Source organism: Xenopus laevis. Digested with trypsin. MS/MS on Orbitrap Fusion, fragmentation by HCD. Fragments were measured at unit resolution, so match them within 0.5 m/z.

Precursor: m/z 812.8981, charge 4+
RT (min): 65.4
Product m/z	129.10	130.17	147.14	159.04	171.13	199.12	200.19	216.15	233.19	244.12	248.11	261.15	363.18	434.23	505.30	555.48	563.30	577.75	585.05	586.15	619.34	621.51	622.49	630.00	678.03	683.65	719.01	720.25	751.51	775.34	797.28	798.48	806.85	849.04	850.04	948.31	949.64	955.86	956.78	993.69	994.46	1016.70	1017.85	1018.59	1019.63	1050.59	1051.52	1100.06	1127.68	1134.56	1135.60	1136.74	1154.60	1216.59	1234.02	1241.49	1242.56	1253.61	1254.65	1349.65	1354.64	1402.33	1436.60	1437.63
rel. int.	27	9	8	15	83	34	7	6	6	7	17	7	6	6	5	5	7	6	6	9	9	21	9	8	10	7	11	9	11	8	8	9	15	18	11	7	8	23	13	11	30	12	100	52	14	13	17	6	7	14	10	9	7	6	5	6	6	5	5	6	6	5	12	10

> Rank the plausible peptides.
VVADGEGRPDEQWIFISSKDADLTNAADTK 99%

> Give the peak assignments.
y1 (147.14), y2 (248.11), y3 (363.18), y4 (434.23), y5 (505.30), y6 (619.34), y9 (948.31), y11 (1134.56), y13 (1349.65), y14 (1436.60), y14^2+ (719.01), y15^2+ (775.34), y16^2+ (849.04), y26^3+ (955.86), y28^3+ (1017.85), y29^3+ (1050.59), b2 (199.12), b11^2+ (563.30), b12 (1253.61), b18^2+ (994.46), y1-H2O (129.10), a2 (171.13), W immonium (159.04), y11 iso1 (1135.60), y14 iso1 (1437.63)

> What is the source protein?
GDP-L-fucose synthase (LOC398450, Q32N37), residues 41 to 70; number of other genes with the same peptide: 1.

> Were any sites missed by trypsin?
The peptide has 1, after K19.